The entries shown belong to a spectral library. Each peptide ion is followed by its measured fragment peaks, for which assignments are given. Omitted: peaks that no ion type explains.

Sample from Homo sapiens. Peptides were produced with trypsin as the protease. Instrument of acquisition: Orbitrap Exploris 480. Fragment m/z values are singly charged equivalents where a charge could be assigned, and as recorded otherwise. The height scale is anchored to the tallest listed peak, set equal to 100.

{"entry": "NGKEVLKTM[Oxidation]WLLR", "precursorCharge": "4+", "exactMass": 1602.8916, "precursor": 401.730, "productMz": [112.087, 158.092, 159.092, 175.119, 186.124, 201.123, 229.119, 242.186, 271.176, 283.140, 285.673, 288.203, 412.182, 429.209, 511.252, 528.277, 587.365, 670.401, 771.451, 835.451, 899.546, 963.543, 1076.629, 1286.731, 1304.741, 1425.859, 1489.854], "I": [3, 8, 37, 41, 8, 8, 5, 6, 12, 7, 6, 100, 8, 6, 3, 5, 19, 7, 15, 19, 15, 28, 17, 8, 8, 5, 4], "ion": ["Imm-R-NH3", "y1-NH3", "Imm-W", "y1", "internal GK", "internal EV-CO", "internal EV", "internal LK", "y2-NH3", "b3-NH3", "y4-NH3++", "y2", "b4-NH3", "b4", "b5-NH3", "b5", "y4", "y5-CH4SO", "y6-CH4SO", "y6", "y7-CH4SO", "y7", "y8", "y10-H2O", "y10", "y12-CH4SO", "y12"]}
Estimated confidence: 99%